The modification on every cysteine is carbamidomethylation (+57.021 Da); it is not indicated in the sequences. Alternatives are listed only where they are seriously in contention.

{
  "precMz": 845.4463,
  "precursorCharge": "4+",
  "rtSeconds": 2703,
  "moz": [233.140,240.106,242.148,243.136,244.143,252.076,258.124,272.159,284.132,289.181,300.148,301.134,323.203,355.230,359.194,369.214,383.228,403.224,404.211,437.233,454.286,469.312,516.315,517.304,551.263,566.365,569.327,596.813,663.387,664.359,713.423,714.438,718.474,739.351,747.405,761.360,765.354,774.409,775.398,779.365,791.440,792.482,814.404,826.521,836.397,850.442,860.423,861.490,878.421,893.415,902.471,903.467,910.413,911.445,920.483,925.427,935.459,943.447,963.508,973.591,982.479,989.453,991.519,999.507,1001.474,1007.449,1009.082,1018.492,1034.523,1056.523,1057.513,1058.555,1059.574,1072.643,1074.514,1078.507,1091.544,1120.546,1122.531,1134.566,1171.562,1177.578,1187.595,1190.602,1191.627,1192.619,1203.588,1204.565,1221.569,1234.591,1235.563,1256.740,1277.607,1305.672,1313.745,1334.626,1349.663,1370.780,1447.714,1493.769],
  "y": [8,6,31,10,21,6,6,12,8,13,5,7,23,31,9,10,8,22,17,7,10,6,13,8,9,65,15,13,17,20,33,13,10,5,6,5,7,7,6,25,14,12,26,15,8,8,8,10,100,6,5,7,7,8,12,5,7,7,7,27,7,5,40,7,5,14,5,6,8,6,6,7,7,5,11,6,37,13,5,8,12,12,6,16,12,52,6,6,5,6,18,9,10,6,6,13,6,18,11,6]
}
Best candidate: TVAPSTCSK(lac)PTCPPPELLGGPSVFIFPPKPK
Certainty: 35%
Peak assignments: b3 272.16, y3-NH3 355.23, b4 369.21, y4 469.31, b10^2+ 551.26, y5 566.37, y6 713.42, y7 826.52, y8 973.59, y19^2+ 1009.08, y9 1072.64, b23^2+ 1203.59, y11 1256.74, y12 1313.75, y13 1370.78

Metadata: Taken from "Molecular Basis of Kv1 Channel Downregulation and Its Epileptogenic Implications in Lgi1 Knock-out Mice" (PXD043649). Species of origin: Mus musculus. Sample conditions: extract: anti-Kv1.2 immunoprecipitate (CHAPS-solubilised). The proteins were cleaved with trypsin. The measurements were made on Q Exactive.